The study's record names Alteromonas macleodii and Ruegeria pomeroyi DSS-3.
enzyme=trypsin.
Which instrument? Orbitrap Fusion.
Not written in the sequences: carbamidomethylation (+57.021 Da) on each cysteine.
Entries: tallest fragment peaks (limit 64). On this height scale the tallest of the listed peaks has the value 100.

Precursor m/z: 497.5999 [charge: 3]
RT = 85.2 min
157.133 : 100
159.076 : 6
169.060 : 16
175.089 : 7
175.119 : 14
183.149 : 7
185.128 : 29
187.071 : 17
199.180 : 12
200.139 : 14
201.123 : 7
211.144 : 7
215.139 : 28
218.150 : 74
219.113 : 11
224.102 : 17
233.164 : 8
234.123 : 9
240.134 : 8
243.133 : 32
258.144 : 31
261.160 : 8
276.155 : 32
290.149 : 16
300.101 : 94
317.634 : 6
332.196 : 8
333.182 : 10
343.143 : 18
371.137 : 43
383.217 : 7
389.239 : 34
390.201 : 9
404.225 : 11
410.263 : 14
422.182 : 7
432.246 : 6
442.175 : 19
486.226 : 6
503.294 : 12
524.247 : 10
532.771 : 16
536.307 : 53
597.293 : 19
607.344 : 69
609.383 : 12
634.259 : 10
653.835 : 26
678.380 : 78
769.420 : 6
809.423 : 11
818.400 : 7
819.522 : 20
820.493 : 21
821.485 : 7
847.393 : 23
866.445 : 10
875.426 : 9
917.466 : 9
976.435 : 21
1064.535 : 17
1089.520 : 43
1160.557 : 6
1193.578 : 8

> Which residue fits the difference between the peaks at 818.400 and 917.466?
The distance between the peaks is 99.066, which fits the residue mass of valine (V), 99.068.

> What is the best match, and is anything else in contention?
AIIEFVDRDVDAK - 0.99

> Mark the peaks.
157.133 is a2, 185.128 is b2, 200.139 is y2-H2O, 201.123 is y2-NH3, 218.150 is y2, 390.201 is int(IEF), 432.246 is y4, 532.771 is y9++, 597.293 is y10++, 653.835 is y11++, 818.400 is y7, 917.466 is y8, 1064.535 is y9, 1193.578 is y10

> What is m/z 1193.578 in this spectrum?
The peak at m/z 1193.578 is assigned to y10, which represents the last 10 residues (EFVDRDVDAK), charge 1+.

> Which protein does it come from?
Large ribosomal subunit protein bL17 (rplQ, Q5LW31, Ruegeria pomeroyi), residues 111 to 123.

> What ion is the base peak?
m/z 157.133 is assigned as a2, that is, the first 2 residues (AI), charge 1+, minus CO.